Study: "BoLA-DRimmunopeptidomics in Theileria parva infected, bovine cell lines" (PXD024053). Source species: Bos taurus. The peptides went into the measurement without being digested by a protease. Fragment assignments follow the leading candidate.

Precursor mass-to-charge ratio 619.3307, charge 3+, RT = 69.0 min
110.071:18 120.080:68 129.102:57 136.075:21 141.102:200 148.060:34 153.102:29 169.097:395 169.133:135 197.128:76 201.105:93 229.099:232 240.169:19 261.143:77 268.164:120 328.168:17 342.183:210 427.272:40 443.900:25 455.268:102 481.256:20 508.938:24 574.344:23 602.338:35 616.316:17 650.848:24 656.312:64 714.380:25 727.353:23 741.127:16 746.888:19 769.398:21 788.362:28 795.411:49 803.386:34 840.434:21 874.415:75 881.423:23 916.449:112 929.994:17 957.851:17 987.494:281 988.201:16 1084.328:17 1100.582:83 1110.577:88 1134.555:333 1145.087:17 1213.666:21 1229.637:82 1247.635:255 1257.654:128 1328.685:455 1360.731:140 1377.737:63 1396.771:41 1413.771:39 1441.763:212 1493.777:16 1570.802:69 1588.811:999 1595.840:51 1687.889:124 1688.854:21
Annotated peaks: {"imm. H": 110.071, "imm. F": 120.080, "a2": 141.102, "y1": 148.060, "b2": 169.097, "int. PV-CO": 169.133, "int. PV": 197.128, "int. PM-CO": 201.105, "int. PM": 229.099, "a3": 240.169, "y2": 261.143, "b3": 268.164, "y6-H2O(2+)": 328.168, "int. PMI": 342.183, "int. PMII": 455.268, "int. PMIIF": 602.338, "y5": 616.316, "y7": 788.362, "y8": 916.449, "y9": 987.494, "y10": 1134.555, "y11-H2O": 1229.637, "y11": 1247.635, "y12": 1360.731, "b13": 1377.737, "y14-H2O": 1570.802, "y14": 1588.811, "b15": 1595.840, "y15": 1687.889}
Top candidate: APVPMIIFAKDGHFALE
Posterior probability: 99%
Not ruled out: none close
Modified residues: none
Elemental formula: C88H134N20O22S
Theoretical neutral mass: 1854.9702 Da
Error: +0.0 ppm
Share of listed intensity explained: 71%
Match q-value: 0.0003
Species: Bos taurus
Neutral mass: 1854.970 Da
Order not fixed by the main ion series: A1-P2, P4-M5, D11-G12, F14-A15